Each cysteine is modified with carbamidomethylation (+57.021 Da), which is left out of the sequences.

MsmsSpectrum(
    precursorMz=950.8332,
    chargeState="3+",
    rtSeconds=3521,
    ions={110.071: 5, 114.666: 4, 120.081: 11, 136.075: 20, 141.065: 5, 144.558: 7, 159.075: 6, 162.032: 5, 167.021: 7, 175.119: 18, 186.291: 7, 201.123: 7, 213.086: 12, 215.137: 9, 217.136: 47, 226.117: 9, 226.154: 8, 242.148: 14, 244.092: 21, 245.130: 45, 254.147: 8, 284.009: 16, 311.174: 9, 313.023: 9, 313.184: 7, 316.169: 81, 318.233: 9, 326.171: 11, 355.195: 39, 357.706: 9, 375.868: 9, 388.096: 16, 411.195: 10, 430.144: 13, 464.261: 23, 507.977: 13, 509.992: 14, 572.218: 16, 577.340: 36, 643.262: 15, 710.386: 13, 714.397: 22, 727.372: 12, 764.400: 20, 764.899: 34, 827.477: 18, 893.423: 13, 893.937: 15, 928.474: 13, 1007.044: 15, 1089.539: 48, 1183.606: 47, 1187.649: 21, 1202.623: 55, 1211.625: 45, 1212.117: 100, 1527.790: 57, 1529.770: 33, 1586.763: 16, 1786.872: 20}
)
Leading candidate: MLALGPQQLLAQDEEGDTLLHLFAAR
Match probability: 90%
Calculated monoisotopic mass: 2849.4746 Da; Intensity explained: 46%; Bond coverage: 9 of 25; From protein: NF-kappa-B inhibitor delta (NFKBID, Q8NI38); Organism: Homo sapiens; Order not fixed by the main ion series: M1-L2, G5-Q12, D13-L19, F23-A25
Peaks accounted for:
m/z 175.12: y1 +R
m/z 464.26: y4 +FAA
m/z 577.34: y5 +L
m/z 714.40: y6 +H
m/z 357.71: y6^2
m/z 827.48: y7 +L
m/z 1586.76: y14
m/z 1211.63: y22^2
m/z 245.13: b2 +ML
m/z 316.17: b3 +A
m/z 727.37: y13-H2O^2
m/z 1202.62: y22-H2O^2
m/z 217.14: a2
m/z 242.15: internal ALG
m/z 313.18: internal LAQ
m/z 411.20: internal GPQQ
m/z 110.07: Imm-H
m/z 120.08: Imm-F
m/z 1212.12: y22^2+i

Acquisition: Sample: Homo sapiens. How were the ions fragmented? By HCD.